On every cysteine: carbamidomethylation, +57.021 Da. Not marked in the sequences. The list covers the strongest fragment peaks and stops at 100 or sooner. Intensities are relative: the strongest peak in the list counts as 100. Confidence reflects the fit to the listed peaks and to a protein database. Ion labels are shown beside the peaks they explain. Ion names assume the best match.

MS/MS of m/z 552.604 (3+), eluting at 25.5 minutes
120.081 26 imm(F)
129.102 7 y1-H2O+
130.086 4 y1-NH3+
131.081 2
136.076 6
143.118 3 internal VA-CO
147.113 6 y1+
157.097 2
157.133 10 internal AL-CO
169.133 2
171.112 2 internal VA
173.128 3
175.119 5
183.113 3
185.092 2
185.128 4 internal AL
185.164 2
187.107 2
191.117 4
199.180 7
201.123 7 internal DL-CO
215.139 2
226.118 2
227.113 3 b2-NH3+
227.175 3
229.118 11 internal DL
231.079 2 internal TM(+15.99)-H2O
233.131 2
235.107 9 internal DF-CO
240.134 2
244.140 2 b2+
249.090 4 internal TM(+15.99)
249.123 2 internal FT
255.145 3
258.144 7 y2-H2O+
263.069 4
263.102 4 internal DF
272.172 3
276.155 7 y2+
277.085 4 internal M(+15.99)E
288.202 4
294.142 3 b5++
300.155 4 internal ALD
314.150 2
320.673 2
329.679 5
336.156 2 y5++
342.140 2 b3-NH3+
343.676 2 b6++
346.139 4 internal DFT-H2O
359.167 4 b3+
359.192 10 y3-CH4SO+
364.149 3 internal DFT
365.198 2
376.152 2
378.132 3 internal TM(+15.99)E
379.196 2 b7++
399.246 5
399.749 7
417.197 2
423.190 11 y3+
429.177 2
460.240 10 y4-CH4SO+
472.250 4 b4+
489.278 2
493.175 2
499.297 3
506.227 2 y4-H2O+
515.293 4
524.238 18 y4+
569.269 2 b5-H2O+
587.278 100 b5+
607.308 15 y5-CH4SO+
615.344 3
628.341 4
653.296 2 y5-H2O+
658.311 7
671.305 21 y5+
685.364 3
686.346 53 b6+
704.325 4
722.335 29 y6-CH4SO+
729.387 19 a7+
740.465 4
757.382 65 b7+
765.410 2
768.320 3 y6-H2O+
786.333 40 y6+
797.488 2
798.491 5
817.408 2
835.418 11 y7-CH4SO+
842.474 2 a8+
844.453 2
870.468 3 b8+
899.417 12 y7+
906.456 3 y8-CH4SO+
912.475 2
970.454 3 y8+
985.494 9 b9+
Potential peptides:
1) SRDLDVALDFTM(+15.99)EK, near certain, 99%
PTMs: oxidation on M12
Calculated mass: 1654.7872 Da
Intensity explained: 81%
Bond coverage: 12 of 13
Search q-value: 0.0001
Protein: H(2):CoB-CoM heterodisulfide,ferredoxin reductase subunit B (hdrB, O27907)
Taxon: Methanothermobacter thermautotrophicus
Neutral mass: 1654.790 Da

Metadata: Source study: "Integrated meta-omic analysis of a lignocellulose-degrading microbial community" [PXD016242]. Sample conditions: organism: SEM1b microbial consortium (Ruminiclostridium thermocellum, Coprothermobacter proteolyticus, Methanothermobacter thermautotrophicus and others); material: cells from culture; medium: spruce cellulose medium; time: 13 h. For digestion, trypsin was used. The instrument was Q Exactive, and the fragmentation method was HCD.